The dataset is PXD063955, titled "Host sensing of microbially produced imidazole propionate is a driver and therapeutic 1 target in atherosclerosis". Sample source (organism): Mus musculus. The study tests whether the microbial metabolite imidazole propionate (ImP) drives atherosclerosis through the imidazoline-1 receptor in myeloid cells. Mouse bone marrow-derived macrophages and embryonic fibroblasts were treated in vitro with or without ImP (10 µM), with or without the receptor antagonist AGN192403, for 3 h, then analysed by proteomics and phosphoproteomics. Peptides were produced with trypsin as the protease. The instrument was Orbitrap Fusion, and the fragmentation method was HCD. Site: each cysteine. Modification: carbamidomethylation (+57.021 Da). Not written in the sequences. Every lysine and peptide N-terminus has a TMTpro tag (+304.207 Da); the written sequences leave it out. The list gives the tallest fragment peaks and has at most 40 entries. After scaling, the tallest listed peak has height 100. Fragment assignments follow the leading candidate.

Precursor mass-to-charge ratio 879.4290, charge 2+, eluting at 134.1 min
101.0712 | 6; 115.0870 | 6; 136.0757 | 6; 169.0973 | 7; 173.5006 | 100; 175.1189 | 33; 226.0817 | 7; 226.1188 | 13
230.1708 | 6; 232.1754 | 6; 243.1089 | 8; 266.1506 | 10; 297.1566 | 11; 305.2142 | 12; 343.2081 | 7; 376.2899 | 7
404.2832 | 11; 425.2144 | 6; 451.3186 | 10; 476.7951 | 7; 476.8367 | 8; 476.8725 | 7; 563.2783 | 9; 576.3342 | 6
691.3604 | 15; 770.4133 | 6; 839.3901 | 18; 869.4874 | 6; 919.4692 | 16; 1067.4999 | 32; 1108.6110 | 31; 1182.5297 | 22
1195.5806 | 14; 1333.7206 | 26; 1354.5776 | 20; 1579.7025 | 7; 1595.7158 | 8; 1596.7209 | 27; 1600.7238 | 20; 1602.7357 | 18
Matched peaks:
y1	175.12
y5	563.28
y7	839.39
y9	1067.50
y10	1182.53
y12	1354.58
b1	404.28
b3	576.33
b4	691.36
b6	919.47
b8	1195.58
a1	376.29
tag ion	305.21
Best match: VGDDVEFEVSSDR [0.99]
Modified residues: only the fixed ones | Chemical formula: C68[13C]7H117N17[15N]2O29 | Calculated mass: 1756.8440 Da | Bond coverage: 6 of 12 | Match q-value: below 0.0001 | Protein: Cold shock domain-containing protein E1 (Csde1, Q91W50) | Position in protein: 65-77 | Neutral mass: 1756.843 Da